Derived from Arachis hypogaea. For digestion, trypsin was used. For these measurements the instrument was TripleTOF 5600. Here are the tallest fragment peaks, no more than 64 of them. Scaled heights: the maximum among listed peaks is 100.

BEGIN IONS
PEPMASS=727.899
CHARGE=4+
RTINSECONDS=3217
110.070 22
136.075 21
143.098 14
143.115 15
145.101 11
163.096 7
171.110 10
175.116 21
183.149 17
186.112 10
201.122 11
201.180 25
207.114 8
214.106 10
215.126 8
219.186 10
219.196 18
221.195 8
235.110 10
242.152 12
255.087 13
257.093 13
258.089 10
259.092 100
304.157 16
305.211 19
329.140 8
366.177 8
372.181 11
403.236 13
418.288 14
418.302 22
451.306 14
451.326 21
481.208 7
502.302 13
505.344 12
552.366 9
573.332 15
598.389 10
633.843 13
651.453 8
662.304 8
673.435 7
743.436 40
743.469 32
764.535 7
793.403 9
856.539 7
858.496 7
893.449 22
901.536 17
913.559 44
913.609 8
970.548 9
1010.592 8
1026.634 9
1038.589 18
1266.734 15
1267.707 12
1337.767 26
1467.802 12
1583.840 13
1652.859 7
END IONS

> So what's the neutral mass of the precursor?
Subtract 1.00728 from the m/z and multiply the result by 4: 2907.567 Da.

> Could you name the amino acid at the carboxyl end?
Arginine [R].

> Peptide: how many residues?
Residue count: 25.

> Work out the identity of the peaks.
175.116 is y1, 304.157 is y2, 403.236 is y3, 502.302 is y4, 573.332 is y5, 743.436 is y7, 856.539 is y8, 913.559 is y9, 1026.634 is y10, 418.302 is b1, 673.435 is b4, 901.536 is b6, 1038.589 is b7, 633.843 is b9++, 1337.767 is b10, 1583.840 is b12, 893.449 is b14++, 1652.859 is b13-H2O, 1010.592 is a7, 242.152 is GLA internal, 366.177 is IDH internal, 481.208 is DHLD internal, 110.070 is imm. H, 305.211 is tag ion

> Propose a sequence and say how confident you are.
{"[iTRAQ8plex]-ISPAIDHLDAMDSDPLGLGLAVVER": "99%"}

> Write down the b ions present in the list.
b1, b4, b6, b7, b9, b10, b12 and b14.

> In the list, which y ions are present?
y1, y2, y3, y4, y5, y7, y8, y9 and y10.

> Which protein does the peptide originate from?
NADH:flavin oxidoreductase/NADH oxidase N-terminal domain-containing protein (Ahy_Scaffold9g108598, A0A444WMX5), residues 283 to 307.